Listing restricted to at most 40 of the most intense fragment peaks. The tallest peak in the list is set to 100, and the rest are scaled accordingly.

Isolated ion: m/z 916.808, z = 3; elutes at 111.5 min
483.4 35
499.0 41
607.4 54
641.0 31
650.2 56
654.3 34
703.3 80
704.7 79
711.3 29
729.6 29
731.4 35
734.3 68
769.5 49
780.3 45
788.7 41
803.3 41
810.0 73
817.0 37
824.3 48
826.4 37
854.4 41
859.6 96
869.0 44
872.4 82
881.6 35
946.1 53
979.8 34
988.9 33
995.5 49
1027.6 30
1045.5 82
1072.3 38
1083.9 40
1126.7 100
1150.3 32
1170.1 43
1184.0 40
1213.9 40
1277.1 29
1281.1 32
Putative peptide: ILDTLDEVQVSGGSAFAEGPFLDVLR, probability 60%
Fragment annotation: 711.3 y(13)^2; 817.0 b(16)^2; 859.6 y(7); 1027.6 b(9); 1045.5 y(9); 1126.7 b(10)

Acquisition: Species in the dataset: Triticum aestivum and [Pennisetum] glaucum subsp. monodii. SDS/phenol protein extraction, SDS-PAGE pre-fractionation, in-gel trypsin digestion; 1 µg peptides on EASY-Spray C18 50 cm column, 90 min gradient, nESI-MS/MS on LTQ Orbitrap Elite, top-20 CID data-dependent acquisition; NSAF label-free quantification. Conditions of this sample: extract: total protein, SDS-PAGE pre-fractionated, in-gel tryptic digest. Protein cleavage by trypsin. MS instrument: LTQ Orbitrap Elite | fragmentation: CID. Fragment tolerance: 0.5 m/z.